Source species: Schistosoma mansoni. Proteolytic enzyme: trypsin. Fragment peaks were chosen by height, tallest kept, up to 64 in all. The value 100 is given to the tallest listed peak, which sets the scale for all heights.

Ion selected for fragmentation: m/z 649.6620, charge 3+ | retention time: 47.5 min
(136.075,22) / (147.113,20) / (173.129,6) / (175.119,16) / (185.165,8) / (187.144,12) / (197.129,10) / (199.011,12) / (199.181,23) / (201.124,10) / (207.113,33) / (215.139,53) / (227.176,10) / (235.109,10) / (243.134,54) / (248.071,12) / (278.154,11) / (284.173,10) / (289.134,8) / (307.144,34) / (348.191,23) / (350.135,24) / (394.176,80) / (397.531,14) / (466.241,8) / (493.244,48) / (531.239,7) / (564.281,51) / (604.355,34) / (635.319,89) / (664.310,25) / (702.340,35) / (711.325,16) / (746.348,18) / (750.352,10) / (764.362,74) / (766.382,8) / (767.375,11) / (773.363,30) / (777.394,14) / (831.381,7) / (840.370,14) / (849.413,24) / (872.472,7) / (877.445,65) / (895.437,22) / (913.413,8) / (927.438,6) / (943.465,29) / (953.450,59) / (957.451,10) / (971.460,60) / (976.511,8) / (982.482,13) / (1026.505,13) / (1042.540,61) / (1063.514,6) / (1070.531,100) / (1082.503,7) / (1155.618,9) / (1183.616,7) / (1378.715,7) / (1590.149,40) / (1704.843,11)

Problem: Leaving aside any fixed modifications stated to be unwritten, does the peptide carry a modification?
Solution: Yes (carbamidomethylation on C16).

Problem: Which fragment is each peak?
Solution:
* 147.113 = y1 +K
* 307.144 = y2 +C[Carbamidomethyl]
* 394.176 = y3 +S
* 493.244 = y4 +V
* 564.281 = y5 +A
* 635.319 = y6 +A
* 764.362 = y7 +E
* 877.445 = y8 +L
* 976.511 = y9 +V
* 1704.843 = y15
* 243.134 = b2 +LE
* 773.363 = b6
* 971.460 = b8 +PT
* 1070.531 = b9 +V
* 1183.616 = b10 +L
* 289.134 = y2-H2O
* 746.348 = y7-H2O
* 953.450 = b8-H2O
* 215.139 = a2
* 943.465 = a8
* 1042.540 = a9
* 1155.618 = a10
* 173.129 = internal TV-CO
* 201.124 = internal TV
* 248.071 = internal SC[Carbamidomethyl]
* 531.239 = internal EMNR

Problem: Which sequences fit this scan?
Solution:
1. LEMNREPTVLEAAVSC[Carbamidomethyl]K	99%

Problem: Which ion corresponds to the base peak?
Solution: m/z 1070.531 is due to b9, that is, the first 9 residues (LEMNREPTV), charge 1+.